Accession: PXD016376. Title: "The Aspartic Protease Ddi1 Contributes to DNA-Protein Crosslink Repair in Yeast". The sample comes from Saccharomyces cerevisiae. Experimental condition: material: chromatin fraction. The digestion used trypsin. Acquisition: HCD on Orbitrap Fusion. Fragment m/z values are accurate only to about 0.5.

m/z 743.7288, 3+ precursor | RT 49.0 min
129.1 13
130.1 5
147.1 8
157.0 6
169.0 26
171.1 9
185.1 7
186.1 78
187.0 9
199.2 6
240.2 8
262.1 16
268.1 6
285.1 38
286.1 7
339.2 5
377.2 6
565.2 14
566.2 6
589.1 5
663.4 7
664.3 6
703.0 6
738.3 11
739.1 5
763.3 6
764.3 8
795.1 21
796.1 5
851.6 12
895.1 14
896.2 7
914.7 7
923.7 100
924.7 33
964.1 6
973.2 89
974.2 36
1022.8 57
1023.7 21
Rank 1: GQVVGSIIALDRQEVVSTDDK (0.99)
Modifications: none
Calculated mass: 2228.1648 Da
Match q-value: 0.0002
Source protein: Orotate phosphoribosyltransferase 1 (URA5, P13298)
Measured neutral mass: 2228.165 Da
Stretches of unproven order: G1-Q2, L10-E14, S17-T18
Ions assigned: 129.1: y1-18 | 147.1: y1 | 169.0: b2-17 | 186.1: b2 | 262.1: y2 | 268.1: b3-17 | 285.1: b3 | 377.2: y3 | 565.2: y5 | 566.2: y5 13C | 703.0: y12(2+) | 738.3: y13(2+) | 763.3: y7 | 795.1: y14(2+) | 851.6: y15(2+) | 895.1: y16(2+) | 923.7: y17(2+) | 964.1: y18-18(2+) | 973.2: y18(2+) | 1022.8: y19(2+)